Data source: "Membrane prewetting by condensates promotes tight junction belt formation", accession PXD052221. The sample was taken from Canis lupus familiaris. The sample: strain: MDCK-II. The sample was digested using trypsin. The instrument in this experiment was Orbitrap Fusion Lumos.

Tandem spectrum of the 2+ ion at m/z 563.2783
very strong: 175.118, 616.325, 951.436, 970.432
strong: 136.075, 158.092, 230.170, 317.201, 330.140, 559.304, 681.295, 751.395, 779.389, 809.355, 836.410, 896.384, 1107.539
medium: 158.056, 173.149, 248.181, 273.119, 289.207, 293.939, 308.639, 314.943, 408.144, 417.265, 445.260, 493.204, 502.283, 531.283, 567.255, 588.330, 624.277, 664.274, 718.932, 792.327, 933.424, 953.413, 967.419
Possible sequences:
1. (tmt)-SQGGGYGDR (0.99)
Formula: C43[13C]4H73N14[15N]O17; Bond coverage: 8 of 8; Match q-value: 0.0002; Protein: Cold-inducible RNA-binding protein (CIRBP, A0A8C0RMV5); Measured neutral mass: 1124.542 Da; Order not fixed by the main ion series: none
Fragment assignments: 175.118 -> y(1) | 951.436 -> b(8) | 616.325 -> b(5) | 230.170 -> intact tag | 136.075 -> imm(Y) | 317.201 -> b(1) | 779.389 -> b(6) | 809.355 -> y(8) | 559.304 -> b(4) | 751.395 -> a(6) | 681.295 -> y(7) | 330.140 -> y(3)-NH3 | 158.092 -> y(1)-NH3 | 836.410 -> b(7) | 445.260 -> b(2) | 417.265 -> a(2) | 289.207 -> a(1) | 792.327 -> y(8)-NH3 | 273.119 -> y(2)-NH3 | 502.283 -> b(3) | 588.330 -> a(5) | 933.424 -> b(8)-H2O | 567.255 -> y(5) | 493.204 -> y(4)-NH3 | 664.274 -> y(7)-NH3 | 624.277 -> y(6)